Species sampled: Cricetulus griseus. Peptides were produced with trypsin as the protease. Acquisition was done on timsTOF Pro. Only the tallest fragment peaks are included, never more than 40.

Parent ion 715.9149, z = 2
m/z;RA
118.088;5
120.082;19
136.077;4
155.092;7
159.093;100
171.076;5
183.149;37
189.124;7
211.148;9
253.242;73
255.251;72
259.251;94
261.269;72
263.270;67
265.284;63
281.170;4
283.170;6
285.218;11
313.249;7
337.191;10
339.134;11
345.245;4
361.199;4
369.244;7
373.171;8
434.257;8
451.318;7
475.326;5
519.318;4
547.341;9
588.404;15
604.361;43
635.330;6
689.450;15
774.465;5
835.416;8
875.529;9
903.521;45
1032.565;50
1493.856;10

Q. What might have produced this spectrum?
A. [+304.2071]-ELGIWEPLAV, 0.99

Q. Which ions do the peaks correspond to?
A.
- 159.093: imm. W
- 1032.565: b6
- 903.521: b5
- 604.361: b3
- 547.341: b2
- 875.529: a5
- 434.257: b1
- 189.124: y2
- 118.088: y1